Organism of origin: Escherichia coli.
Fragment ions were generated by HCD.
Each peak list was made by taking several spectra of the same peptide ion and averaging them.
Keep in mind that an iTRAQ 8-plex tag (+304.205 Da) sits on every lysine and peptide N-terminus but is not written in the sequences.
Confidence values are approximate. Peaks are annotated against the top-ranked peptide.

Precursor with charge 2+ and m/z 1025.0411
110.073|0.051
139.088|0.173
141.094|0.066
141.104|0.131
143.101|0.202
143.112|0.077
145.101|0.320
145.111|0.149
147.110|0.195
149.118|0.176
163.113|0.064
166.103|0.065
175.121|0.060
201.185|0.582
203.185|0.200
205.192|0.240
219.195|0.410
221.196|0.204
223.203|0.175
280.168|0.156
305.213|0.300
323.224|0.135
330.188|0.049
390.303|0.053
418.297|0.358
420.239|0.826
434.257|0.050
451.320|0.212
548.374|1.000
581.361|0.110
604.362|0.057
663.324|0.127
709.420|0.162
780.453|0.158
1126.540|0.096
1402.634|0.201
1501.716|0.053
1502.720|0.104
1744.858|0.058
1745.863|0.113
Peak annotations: 451.320 y1 +K, 548.374 y2 +P, 420.239 b1 +N(deam), 663.324 b4 +GGE, 1126.540 b9, 1402.634 b11 +FE, 1501.716 b12 +V, 305.213 whole tag
Peptide: N(deam)GGEATSGFFEVPK (90%)
Modified residues: deamidation on N1
Molecular formula: C78[13C]14H141N21[15N]2O29
Calculated monoisotopic mass: 2048.0676 Da
Order not fixed by the main ion series: G2-E4, A5-F9, F10-E11